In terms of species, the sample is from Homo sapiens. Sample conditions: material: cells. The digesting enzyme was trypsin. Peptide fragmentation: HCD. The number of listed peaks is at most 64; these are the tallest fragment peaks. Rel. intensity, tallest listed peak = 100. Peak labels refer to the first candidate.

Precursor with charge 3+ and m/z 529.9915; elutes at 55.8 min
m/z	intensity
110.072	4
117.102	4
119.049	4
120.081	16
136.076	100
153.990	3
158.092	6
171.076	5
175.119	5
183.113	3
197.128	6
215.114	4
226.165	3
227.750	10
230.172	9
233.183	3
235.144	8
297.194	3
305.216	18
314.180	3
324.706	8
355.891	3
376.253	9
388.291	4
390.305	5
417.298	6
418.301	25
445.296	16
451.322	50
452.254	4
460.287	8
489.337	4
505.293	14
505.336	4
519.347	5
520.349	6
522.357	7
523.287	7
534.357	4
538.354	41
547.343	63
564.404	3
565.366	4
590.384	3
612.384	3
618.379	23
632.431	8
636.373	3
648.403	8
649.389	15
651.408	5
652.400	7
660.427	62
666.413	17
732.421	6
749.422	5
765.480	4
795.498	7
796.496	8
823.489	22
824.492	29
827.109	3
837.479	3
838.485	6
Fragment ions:
451.322	y1 +K[+304.2071]
226.165	y1^2
538.354	y2 +S
666.413	y3 +Q
765.480	y4 +V
418.301	b1 +[+304.2071]-L
547.343	b2 +E
660.427	b3 +I
823.489	b4 +Y
520.349	y2-H2O
648.403	y3-H2O
649.389	y3-NH3
324.706	y3-H2O^2
390.305	a1
519.347	a2
632.431	a3
795.498	a4
136.076	imm Y
305.216	intact tag
Peptide call: [+304.2071]-LEIYVQSK[+304.2071]
Match probability: 0.99
Modified residues: a TMTpro tag on the N-terminus and a TMTpro tag on K8
Precursor mass error: -0.1 ppm
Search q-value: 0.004
Source protein: Isoform 3 of Ligand-dependent corepressor (LCOR, Q96JN0-3)
Position in protein: 946-953